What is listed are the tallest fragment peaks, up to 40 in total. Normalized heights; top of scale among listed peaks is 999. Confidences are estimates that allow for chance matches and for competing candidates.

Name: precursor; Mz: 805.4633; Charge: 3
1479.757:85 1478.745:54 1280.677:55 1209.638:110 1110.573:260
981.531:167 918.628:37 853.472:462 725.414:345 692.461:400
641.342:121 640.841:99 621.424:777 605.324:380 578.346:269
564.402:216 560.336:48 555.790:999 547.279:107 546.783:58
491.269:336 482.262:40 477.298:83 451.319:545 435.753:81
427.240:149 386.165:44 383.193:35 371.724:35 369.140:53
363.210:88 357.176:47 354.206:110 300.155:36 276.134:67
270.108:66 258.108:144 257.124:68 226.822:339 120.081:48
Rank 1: (tmtpro)-TATFQQEVAESILAGIK(tmtpro)
Match confidence: firm, 99%
Chemical formula: C96[13C]14H182N22[15N]4O33; Calculated monoisotopic mass: 2413.3714 Da; Mass error: -1.4 ppm; Explained intensity: 59%; Bonds covered: 13 of 16; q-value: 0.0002; Measured neutral mass: 2413.368 Da
Annotated peaks:
- y3, 621.424
- y1, 451.319
- b5, 853.472
- y4, 692.461
- b4, 725.414
- b3, 578.346
- b7, 1110.573
- y2, 564.402
- b6, 981.531
- internal QE, 258.108
- b8, 1209.638
- b11-18 iso1, 1479.757
- b2, 477.298
- internal QQ, 257.124
- internal FQ, 276.134
- b9, 1280.677
- b11-18, 1478.745
- immonium F, 120.081
- b3-18, 560.336
- internal QEV, 357.176
- internal QQE, 386.165
- y6, 918.628
- internal EVA, 300.155

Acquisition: Cleavage enzyme: trypsin. MS/MS acquired on Orbitrap Fusion Lumos.